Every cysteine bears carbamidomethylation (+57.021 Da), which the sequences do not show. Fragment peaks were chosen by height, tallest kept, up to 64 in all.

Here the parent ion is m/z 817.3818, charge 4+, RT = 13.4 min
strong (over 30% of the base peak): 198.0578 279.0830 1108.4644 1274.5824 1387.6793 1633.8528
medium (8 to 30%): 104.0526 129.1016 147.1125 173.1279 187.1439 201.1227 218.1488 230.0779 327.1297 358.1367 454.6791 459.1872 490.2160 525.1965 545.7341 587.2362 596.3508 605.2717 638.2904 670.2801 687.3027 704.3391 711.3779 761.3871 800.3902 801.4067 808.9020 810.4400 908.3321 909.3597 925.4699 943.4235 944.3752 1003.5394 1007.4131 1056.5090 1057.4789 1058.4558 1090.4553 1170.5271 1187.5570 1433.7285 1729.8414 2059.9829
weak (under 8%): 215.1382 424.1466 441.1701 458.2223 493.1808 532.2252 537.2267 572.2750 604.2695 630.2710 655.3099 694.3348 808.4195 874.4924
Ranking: {"M(+15.99)MVDKDGDVTVTNDGATILSMMDVDHQIAK": 0.60, "MM(+15.99)VDKDGDVTVTNDGATILSMMDVDHQIAK": 0.35}
Precursor neutral mass: 3265.498 Da
Assignments for the first candidate: 147.11 y1; 218.15 y2; 596.35 y5; 711.38 y6; 810.44 y7; 925.47 y8; 1056.51 y9; 1187.56 y10; 1274.58 y11; 1387.68 y12; 694.33 y12^2+; 801.41 y14^2+; 1729.84 y16; 2059.98 y19; 279.08 b2; 493.18 b4; 908.33 b8; 454.68 b8^2+; 1007.41 b9; 1108.46 b10; 604.27 b11^2+; 129.10 y1-H2O; 201.12 y2-NH3; 1170.53 y10-NH3; 943.42 b9-CH4SO; 1090.46 b10-H2O; 545.73 b10-H2O^2+; 187.14 TI-CO internal; 215.14 TI internal; 230.08 ND internal; 358.14 NDGA internal; 458.22 VDKD internal; 104.05 immonium M

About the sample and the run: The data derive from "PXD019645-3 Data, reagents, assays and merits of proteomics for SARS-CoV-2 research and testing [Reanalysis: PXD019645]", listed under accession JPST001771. Sample conditions: material: cells. The peptides come from proteins digested with trypsin. Acquisition was done on Orbitrap Fusion Lumos.